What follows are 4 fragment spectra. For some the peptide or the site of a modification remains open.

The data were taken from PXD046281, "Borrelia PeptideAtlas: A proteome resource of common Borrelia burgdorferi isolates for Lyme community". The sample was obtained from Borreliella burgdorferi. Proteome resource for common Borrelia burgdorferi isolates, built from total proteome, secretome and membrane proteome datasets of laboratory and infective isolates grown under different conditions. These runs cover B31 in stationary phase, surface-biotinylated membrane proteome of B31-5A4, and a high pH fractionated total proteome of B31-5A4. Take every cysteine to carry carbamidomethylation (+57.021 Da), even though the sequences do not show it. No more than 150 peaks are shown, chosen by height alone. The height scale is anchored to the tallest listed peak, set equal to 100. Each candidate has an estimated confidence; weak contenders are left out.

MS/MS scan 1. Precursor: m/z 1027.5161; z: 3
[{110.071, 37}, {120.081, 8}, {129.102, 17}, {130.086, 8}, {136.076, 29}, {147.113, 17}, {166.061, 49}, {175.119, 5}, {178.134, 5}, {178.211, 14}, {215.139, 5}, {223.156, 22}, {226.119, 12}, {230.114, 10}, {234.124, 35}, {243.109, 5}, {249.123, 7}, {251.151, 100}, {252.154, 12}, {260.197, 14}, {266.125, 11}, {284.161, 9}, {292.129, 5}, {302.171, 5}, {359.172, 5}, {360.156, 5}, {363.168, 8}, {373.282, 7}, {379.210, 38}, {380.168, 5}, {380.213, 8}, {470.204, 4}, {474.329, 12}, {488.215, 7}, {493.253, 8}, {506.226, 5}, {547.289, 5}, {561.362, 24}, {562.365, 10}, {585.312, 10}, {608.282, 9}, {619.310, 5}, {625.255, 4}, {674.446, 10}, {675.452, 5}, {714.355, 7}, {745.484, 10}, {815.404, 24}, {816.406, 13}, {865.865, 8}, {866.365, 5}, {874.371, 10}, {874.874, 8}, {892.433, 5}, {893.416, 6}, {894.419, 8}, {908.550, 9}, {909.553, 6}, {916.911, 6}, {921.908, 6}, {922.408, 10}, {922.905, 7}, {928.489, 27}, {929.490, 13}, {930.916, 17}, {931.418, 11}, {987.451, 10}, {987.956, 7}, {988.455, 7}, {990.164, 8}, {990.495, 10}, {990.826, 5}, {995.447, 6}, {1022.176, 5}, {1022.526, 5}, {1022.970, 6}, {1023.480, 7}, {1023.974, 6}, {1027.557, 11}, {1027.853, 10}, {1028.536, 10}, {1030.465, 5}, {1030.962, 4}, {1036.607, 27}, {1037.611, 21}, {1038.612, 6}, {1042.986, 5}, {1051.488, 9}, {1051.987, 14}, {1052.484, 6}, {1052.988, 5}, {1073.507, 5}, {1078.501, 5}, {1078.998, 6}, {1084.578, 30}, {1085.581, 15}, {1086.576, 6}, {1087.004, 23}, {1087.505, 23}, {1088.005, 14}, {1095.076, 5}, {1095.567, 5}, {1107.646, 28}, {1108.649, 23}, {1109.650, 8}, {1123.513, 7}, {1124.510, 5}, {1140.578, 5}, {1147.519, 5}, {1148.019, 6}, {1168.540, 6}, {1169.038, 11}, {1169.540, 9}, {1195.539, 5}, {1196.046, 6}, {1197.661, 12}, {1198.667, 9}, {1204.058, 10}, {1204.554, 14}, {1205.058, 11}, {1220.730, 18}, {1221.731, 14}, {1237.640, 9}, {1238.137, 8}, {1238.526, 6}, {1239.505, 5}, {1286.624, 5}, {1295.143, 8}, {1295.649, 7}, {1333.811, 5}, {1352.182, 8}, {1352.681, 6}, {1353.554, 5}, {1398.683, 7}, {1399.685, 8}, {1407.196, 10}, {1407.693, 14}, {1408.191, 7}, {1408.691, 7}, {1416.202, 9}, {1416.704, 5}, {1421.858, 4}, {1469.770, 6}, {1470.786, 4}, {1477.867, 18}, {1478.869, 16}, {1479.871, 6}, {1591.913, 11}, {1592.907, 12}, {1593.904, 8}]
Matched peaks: 147.113: y1 +K, 260.197: y2 +I, 373.282: y3 +L, 474.329: y4 +T, 561.362: y5 +S, 674.446: y6 +I, 745.484: y7 +A, 908.550: y8 +Y, 1036.607: y10 +GA, 1107.646: y11 +A, 1220.730: y12 +L, 1333.811: y13 +L, 1477.867: y15 +GS, 1592.907: y16 +N(+0.98), 251.151: b2 +IH, 379.210: b3 +Q, 493.253: b4 +N, 608.282: b5 +N(+0.98), 893.416: b8 +GLD, 1123.513: b10 +TE, 874.371: b16(2+), 930.916: b17(2+) +L, 987.451: b18(2+) +L, 1022.970: b19(2+) +A, 1051.488: b20(2+) +G, 1087.004: b21(2+) +A, 1168.540: b22(2+) +Y, 1204.058: b23(2+) +A, 129.102: y1-H2O, 130.086: y1-NH3, 1407.196: y27-NH3(2+), 865.865: b16-NH3(2+), 921.908: b17-H2O(2+), 922.408: b17-NH3(2+), 1195.539: b23-NH3(2+), 223.156: a2, 215.139: TL internal, 243.109: QN internal, 266.125: HQ internal, 284.161: IST-H2O internal, 292.129: GAY internal, 302.171: IST internal, 363.168: AGAY internal, 380.168: HQN internal, 110.071: imm H, 136.076: imm Y, 252.154: b2+i, 380.213: b3+i, 562.365: y5+i, 675.452: y6+i, 866.365: b16-NH3(2+)+i, 874.874: b16(2+)+i, 909.553: y8+i, 922.905: b17-NH3(2+)+i, 931.418: b17(2+)+i, 987.956: b18(2+)+i, 988.455: b18(2+)+2i, 1023.480: b19(2+)+i, 1023.974: b19(2+)+2i, 1037.611: y10+i, 1038.612: y10+2i, 1051.987: b20(2+)+i, 1052.484: b20(2+)+2i, 1052.988: b20(2+)+3i, 1087.505: b21(2+)+i, 1088.005: b21(2+)+2i, 1108.649: y11+i, 1109.650: y11+2i, 1124.510: b10+i, 1169.038: b22(2+)+i, 1169.540: b22(2+)+2i, 1196.046: b23-NH3(2+)+i, 1204.554: b23(2+)+i, 1205.058: b23(2+)+2i, 1221.731: y12+i, 1407.693: y27-NH3(2+)+i, 1408.191: y27-NH3(2+)+2i, 1408.691: y27-NH3(2+)+3i, 1478.869: y15+i, 1479.871: y15+2i, 1593.904: y16+i
Rank 1: IHQNN(+0.98)GLDTENNHN(+0.98)GSLLAGAYAISTLIK - 55%; alternatively IHQNN(+0.98)GLDTEN(+0.98)NHNGSLLAGAYAISTLIK - 30%; alternatively IHQNN(+0.98)GLDTENN(+0.98)HNGSLLAGAYAISTLIK - 5%
Positional isomers that this scan does not fully resolve.

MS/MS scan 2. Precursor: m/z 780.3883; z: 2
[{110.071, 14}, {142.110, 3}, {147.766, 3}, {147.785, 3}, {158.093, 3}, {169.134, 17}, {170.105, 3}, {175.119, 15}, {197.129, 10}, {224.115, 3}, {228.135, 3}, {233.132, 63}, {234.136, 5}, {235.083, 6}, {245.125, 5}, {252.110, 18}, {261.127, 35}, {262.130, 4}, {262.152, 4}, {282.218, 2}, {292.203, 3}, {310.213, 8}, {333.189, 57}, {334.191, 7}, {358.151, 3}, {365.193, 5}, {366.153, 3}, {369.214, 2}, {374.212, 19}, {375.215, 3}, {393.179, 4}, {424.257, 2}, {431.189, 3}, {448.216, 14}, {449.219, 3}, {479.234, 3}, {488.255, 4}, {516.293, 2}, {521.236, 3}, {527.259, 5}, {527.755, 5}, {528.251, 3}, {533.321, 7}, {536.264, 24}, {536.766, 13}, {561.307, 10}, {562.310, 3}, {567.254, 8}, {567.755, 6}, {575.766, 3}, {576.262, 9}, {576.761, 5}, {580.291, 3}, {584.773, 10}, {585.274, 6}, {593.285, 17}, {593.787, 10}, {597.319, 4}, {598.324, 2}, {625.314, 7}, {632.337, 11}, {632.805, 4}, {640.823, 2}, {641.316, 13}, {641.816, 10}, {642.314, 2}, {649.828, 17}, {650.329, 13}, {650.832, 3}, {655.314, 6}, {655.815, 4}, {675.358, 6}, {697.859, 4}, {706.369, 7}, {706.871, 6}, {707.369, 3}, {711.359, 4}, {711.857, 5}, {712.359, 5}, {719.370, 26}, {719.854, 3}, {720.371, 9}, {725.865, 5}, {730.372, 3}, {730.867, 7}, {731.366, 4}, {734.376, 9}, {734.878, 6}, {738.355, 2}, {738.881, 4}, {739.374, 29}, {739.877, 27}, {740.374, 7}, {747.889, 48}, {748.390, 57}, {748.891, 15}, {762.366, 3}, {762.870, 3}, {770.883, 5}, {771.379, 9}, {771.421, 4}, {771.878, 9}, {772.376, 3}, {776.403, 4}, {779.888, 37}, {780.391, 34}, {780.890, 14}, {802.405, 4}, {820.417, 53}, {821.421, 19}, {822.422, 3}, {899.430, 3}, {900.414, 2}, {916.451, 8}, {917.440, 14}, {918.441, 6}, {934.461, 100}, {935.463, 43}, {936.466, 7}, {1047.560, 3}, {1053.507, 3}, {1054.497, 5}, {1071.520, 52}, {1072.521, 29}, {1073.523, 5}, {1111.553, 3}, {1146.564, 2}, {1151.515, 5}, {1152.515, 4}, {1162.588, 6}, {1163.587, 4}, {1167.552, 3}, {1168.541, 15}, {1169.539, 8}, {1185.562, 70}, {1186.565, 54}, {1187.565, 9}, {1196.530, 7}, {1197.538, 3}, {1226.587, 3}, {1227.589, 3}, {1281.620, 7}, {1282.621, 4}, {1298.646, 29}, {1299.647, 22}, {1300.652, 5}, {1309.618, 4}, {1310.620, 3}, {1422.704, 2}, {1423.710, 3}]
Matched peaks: 175.119: y1 +R, 262.152: y2 +S, 333.189: y3 +A, 448.216: y4 +N(+0.98), 632.337: y6 +AI, 719.370: y7 +S, 820.417: y8 +T, 934.461: y9 +N, 1071.520: y10 +H, 536.264: y10(2+), 1185.562: y11 +N, 593.285: y11(2+), 1298.646: y12 +I, 649.828: y12(2+), 706.369: y13(2+) +I, 261.127: b2 +M(+15.99)I, 374.212: b3 +I, 488.255: b4 +N, 625.314: b5 +H, 1111.553: b10, 1226.587: b11 +N(+0.98), 158.093: y1-NH3, 245.125: y2-NH3, 431.189: y4-NH3, 802.405: y8-H2O, 916.451: y9-H2O, 917.440: y9-NH3, 1053.507: y10-H2O, 1054.497: y10-NH3, 527.259: y10-H2O(2+), 527.755: y10-NH3(2+), 1167.552: y11-H2O, 1168.541: y11-NH3, 584.773: y11-NH3(2+), 1281.620: y12-NH3, 641.316: y12-NH3(2+), 697.859: y13-NH3(2+), 197.129: b2-CH4SO, 310.213: b3-CH4SO, 424.257: b4-CH4SO, 561.307: b5-CH4SO, 675.358: b6-CH4SO, 776.403: b7-CH4SO, 1047.560: b10-CH4SO, 1162.588: b11-CH4SO, 233.132: a2, 597.319: a5, 747.889: precursor-CH4SO(2+), 770.883: precursor-H2O(2+), 771.379: precursor-NH3(2+), 779.888: precursor(2+), 224.115: NH-CO internal, 228.135: IN internal, 252.110: NH internal, 365.193: INH internal, 366.153: NHN internal, 479.234: INHN internal, 110.071: imm H, 234.136: a2+i, 262.130: b2+i, 334.191: y3+i, 375.215: b3+i, 449.219: y4+i, 528.251: y10-NH3(2+)+i, 536.766: y10(2+)+i, 562.310: b5-CH4SO+i, 585.274: y11-NH3(2+)+i, 593.787: y11(2+)+i, 598.324: a5+i, 641.816: y12-NH3(2+)+i, 642.314: y12-NH3(2+)+2i, 650.329: y12(2+)+i, 650.832: y12(2+)+2i, 706.871: y13(2+)+i, 707.369: y13(2+)+2i, 720.371: y7+i, 748.390: precursor-CH4SO(2+)+i, 748.891: precursor-CH4SO(2+)+2i, 771.878: precursor-NH3(2+)+i, 772.376: precursor-NH3(2+)+2i, 780.391: precursor(2+)+i, 780.890: precursor(2+)+2i, 821.421: y8+i, 822.422: y8+2i, 918.441: y9-NH3+i, 935.463: y9+i, 936.466: y9+2i, 1072.521: y10+i, 1073.523: y10+2i, 1163.587: b11-CH4SO+i, 1169.539: y11-NH3+i, 1186.565: y11+i, 1187.565: y11+2i, 1227.589: b11+i, 1282.621: y12-NH3+i, 1299.647: y12+i, 1300.652: y12+2i
Rank 1: M(+15.99)IINHNTSAIN(+0.98)ASR isolated at M+1 - 99%
Theoretical neutral mass: 1557.7569 Da
Cleavages seen: 12 of 13

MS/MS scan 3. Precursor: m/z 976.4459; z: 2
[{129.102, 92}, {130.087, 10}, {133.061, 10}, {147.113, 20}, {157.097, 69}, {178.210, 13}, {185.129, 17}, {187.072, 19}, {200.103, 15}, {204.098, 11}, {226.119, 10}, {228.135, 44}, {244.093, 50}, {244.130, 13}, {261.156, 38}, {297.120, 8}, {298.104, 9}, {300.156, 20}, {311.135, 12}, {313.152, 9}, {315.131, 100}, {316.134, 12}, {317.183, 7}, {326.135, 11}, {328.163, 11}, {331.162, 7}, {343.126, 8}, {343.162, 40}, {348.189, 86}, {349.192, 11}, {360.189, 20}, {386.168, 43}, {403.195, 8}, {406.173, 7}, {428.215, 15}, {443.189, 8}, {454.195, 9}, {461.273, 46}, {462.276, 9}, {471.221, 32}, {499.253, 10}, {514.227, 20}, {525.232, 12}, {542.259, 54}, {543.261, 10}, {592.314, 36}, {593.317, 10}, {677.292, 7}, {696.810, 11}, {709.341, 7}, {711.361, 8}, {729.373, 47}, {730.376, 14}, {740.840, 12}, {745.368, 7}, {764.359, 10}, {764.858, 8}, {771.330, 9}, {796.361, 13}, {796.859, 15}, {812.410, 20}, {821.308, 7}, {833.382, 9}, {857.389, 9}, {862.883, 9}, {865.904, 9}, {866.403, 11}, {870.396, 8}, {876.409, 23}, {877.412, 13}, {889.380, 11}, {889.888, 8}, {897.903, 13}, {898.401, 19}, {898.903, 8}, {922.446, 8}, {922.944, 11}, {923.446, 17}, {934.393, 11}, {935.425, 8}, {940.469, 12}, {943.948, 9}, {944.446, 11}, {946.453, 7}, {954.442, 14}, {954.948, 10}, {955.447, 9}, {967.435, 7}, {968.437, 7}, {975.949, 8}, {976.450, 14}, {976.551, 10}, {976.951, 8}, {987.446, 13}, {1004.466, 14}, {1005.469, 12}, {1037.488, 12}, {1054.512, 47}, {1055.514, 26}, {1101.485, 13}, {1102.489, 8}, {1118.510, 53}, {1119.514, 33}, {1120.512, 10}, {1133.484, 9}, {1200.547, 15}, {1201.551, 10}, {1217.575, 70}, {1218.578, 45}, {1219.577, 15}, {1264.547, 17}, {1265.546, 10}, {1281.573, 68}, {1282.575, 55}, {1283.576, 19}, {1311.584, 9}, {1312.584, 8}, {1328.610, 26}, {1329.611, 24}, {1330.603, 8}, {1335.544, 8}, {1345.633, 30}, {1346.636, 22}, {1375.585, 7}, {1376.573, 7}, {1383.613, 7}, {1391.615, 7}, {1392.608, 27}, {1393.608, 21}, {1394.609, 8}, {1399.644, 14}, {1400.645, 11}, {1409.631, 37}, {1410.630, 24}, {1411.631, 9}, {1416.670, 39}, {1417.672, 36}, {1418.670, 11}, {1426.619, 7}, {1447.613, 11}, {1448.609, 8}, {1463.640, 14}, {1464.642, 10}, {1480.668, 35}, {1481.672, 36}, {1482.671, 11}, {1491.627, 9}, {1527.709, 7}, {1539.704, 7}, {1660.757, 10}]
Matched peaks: 147.113: y1 +K, 261.156: y2 +N, 348.189: y3 +S, 461.273: y4 +L, 592.314: y5 +M, 729.373: y6 +H, 876.409: y7 +M(+15.99), 1004.466: y8 +Q, 1118.510: y9 +N, 1281.573: y10 +Y, 1409.631: y11 +Q, 1480.668: y12 +A, 740.840: y12(2+), 862.883: y14(2+) +DQ(+0.98), 898.401: y15(2+) +A, 129.102: y1-H2O, 130.087: y1-NH3, 244.130: y2-NH3, 331.162: y3-NH3, 711.361: y6-H2O, 812.410: y7-CH4SO, 940.469: y8-CH4SO, 987.446: y8-NH3, 1054.512: y9-CH4SO, 1101.485: y9-NH3, 1217.575: y10-CH4SO, 1264.547: y10-NH3, 1345.633: y11-CH4SO, 1391.615: y11-H2O, 1392.608: y11-NH3, 696.810: y11-NH3(2+), 1416.670: y12-CH4SO, 1463.640: y12-NH3, 796.361: y13-H2O(2+), 1660.757: y14-CH4SO, 866.403: y15-CH4SO(2+), 889.380: y15-H2O(2+), 1426.619: b12-CH4SO, 1539.704: b13-CH4SO, 943.948: precursor-CH4SO(2+), 967.435: precursor-NH3(2+), 975.949: precursor(2+), 406.173: QYN internal, 349.192: y3+i, 462.276: y4+i, 593.317: y5+i, 730.376: y6+i, 796.859: y13-H2O(2+)+i, 877.412: y7+i, 889.888: y15-H2O(2+)+i, 898.903: y15(2+)+i, 944.446: precursor-CH4SO(2+)+i, 976.450: precursor(2+)+i, 976.951: precursor(2+)+2i, 1005.469: y8+i, 1055.514: y9-CH4SO+i, 1102.489: y9-NH3+i, 1119.514: y9+i, 1120.512: y9+2i, 1218.578: y10-CH4SO+i, 1219.577: y10-CH4SO+2i, 1265.546: y10-NH3+i, 1282.575: y10+i, 1283.576: y10+2i, 1346.636: y11-CH4SO+i, 1393.608: y11-NH3+i, 1394.609: y11-NH3+2i, 1410.630: y11+i, 1411.631: y11+2i, 1417.672: y12-CH4SO+i, 1418.670: y12-CH4SO+2i, 1464.642: y12-NH3+i, 1481.672: y12+i, 1482.671: y12+2i
Rank 1: (+42.01)-IADQ(+0.98)AQYNQM(+15.99)HMLSNK isolated at M+1 - 85%
Theoretical neutral mass: 1949.8611 Da
Cleavages seen: 14 of 15

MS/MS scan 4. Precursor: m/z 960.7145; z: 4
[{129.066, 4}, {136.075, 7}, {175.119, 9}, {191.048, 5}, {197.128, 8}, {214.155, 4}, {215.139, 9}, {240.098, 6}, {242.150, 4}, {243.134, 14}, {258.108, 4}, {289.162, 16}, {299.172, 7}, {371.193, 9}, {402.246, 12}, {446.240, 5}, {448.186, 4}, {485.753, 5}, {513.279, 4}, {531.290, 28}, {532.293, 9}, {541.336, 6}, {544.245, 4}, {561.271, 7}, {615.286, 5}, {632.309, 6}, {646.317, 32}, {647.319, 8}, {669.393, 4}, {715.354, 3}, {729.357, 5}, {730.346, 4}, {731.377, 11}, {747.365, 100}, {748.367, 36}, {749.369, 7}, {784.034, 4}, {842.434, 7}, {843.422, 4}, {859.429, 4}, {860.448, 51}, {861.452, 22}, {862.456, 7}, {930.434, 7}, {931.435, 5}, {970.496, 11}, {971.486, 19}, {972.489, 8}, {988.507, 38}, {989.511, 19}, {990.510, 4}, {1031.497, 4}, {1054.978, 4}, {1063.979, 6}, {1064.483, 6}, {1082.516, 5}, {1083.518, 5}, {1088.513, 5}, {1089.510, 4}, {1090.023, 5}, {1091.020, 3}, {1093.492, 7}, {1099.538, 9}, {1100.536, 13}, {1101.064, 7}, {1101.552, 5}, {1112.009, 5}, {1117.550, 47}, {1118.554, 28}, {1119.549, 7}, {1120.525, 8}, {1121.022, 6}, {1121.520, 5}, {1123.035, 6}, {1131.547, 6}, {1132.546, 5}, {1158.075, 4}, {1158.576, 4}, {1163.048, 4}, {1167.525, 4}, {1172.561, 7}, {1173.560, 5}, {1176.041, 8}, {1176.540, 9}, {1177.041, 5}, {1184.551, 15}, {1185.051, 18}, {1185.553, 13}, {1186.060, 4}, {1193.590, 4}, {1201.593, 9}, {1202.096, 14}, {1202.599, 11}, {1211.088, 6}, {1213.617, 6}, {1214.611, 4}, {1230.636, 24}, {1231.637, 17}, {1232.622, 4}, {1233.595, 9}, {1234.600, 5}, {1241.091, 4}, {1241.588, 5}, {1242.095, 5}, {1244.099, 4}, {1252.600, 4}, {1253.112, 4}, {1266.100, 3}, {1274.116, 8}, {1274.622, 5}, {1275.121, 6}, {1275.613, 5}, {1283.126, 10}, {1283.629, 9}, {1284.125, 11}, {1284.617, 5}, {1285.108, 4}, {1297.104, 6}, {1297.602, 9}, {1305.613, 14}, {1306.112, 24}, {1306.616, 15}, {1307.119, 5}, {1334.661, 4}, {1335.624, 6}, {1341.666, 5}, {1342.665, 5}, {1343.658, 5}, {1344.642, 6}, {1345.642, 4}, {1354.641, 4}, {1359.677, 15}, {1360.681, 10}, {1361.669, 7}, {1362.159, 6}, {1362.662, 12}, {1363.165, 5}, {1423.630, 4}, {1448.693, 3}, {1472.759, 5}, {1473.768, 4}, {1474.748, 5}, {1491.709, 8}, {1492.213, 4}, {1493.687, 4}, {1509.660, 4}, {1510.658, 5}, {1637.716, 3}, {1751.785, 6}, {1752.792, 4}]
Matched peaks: 175.119: y1 +R, 289.162: y2 +N, 402.246: y3 +I, 531.290: y4 +E, 646.317: y5 +D, 747.365: y6 +T, 860.448: y7 +L, 988.507: y8 +Q, 1230.636: y10 +IE, 1359.677: y11 +E, 1472.759: y12 +I, 1158.075: y20(2+), 1201.593: y21(2+) +S, 1283.126: y22(2+) +Y, 1491.709: y27(2+), 1063.979: b20(2+), 1120.525: b21(2+) +I, 1184.551: b22(2+) +Q, 1241.091: b23(2+) +I, 1305.613: b24(2+) +E, 513.279: y4-H2O, 729.357: y6-H2O, 730.346: y6-NH3, 842.434: y7-H2O, 843.422: y7-NH3, 970.496: y8-H2O, 971.486: y8-NH3, 485.753: y8-H2O(2+), 1213.617: y10-NH3, 1341.666: y11-H2O, 1342.665: y11-NH3, 1274.116: y22-H2O(2+), 1054.978: b20-H2O(2+), 1112.009: b21-NH3(2+), 1176.041: b22-NH3(2+), 1297.104: b24-NH3(2+), 197.128: LT-H2O internal, 214.155: IQ-CO internal, 215.139: LT internal, 240.098: EQ-H2O internal, 242.150: IQ internal, 243.134: EL internal, 258.108: EQ internal, 299.172: AVQ internal, 371.193: QIE internal, 136.075: imm Y, 532.293: y4+i, 647.319: y5+i, 748.367: y6+i, 749.369: y6+2i, 861.452: y7+i, 862.456: y7+2i, 972.489: y8-NH3+i, 989.511: y8+i, 990.510: y8+2i, 1064.483: b20(2+)+i, 1121.022: b21(2+)+i, 1121.520: b21(2+)+2i, 1158.576: y20(2+)+i, 1176.540: b22-NH3(2+)+i, 1177.041: b22-NH3(2+)+2i, 1185.051: b22(2+)+i, 1185.553: b22(2+)+2i, 1186.060: b22(2+)+3i, 1202.096: y21(2+)+i, 1202.599: y21(2+)+2i, 1214.611: y10-NH3+i, 1231.637: y10+i, 1232.622: y10+2i, 1241.588: b23(2+)+i, 1242.095: b23(2+)+2i, 1274.622: y22-H2O(2+)+i, 1275.121: y22-H2O(2+)+2i, 1275.613: y22-H2O(2+)+3i, 1283.629: y22(2+)+i, 1284.125: y22(2+)+2i, 1284.617: y22(2+)+3i, 1297.602: b24-NH3(2+)+i, 1306.112: b24(2+)+i, 1306.616: b24(2+)+2i, 1307.119: b24(2+)+3i, 1343.658: y11-NH3+i, 1344.642: y11-NH3+2i, 1345.642: y11-NH3+3i, 1360.681: y11+i, 1361.669: y11+2i, 1473.768: y12+i, 1474.748: y12+2i, 1492.213: y27(2+)+i
Rank 1: (+42.01)-M(+15.99)KELAVQSGN(+0.98)GTYSDADRGSIQIEIEQLTDEINR - 90%; alternatively (+42.01)-M(+15.99)KELAVQ(+0.98)SGNGTYSDADRGSIQIEIEQLTDEINR - 10%
Positional isomers that this scan does not fully resolve.
Theoretical neutral mass: 3838.8167 Da
Cleavages seen: 17 of 33